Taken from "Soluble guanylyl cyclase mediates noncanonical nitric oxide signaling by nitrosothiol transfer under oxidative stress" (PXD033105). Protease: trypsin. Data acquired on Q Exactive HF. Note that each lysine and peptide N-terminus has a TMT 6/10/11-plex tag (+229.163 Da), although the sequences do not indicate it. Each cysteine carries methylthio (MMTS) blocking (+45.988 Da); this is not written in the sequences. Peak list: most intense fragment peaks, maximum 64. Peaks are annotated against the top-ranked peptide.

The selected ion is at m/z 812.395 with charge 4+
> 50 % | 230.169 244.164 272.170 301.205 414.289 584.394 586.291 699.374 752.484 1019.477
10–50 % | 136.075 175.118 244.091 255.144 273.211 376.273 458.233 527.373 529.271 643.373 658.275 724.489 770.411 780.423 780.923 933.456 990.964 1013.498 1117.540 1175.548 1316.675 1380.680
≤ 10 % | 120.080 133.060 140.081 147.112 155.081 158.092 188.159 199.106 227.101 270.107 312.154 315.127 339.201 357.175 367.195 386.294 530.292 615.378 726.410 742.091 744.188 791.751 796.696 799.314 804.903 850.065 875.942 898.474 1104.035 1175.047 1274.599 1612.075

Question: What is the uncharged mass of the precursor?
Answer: Multiplying (m/z − 1.00728) by 4 gives a neutral mass of 3245.551 Da.

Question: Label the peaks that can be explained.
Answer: 175.118 -> y1, 272.170 -> y2, 458.233 -> y4, 529.271 -> y5, 586.291 -> y6, 699.374 -> y7, 770.411 -> y8, 898.474 -> y9, 1013.498 -> y10, 301.205 -> b1, 414.289 -> b2, 527.373 -> b3, 584.394 -> b4, 752.484 -> b6, 804.903 -> b13²⁺, 875.942 -> b15²⁺, 933.456 -> b16²⁺, 990.964 -> b17²⁺, 1019.477 -> b18²⁺, 1117.540 -> b20²⁺, 1175.047 -> b21²⁺, 1274.599 -> b23²⁺, 158.092 -> y1-NH3, 255.144 -> y2-NH3, 273.211 -> a1, 386.294 -> a2, 724.489 -> a6, 155.081 -> internal-GP, 199.106 -> internal-PE-CO, 227.101 -> internal-PE, 244.091 -> internal-DQ, 270.107 -> internal-DGP, 312.154 -> internal-PVD, 315.127 -> internal-DQA, 339.201 -> internal-LGPA, 230.169 -> intact tag, 1175.548 -> b21²⁺+i

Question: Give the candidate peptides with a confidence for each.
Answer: ALLGPAPEDDDERAADDGPVDQALGAGEPR
How sure: 0.99

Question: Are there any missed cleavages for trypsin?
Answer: The count is 1, after R13.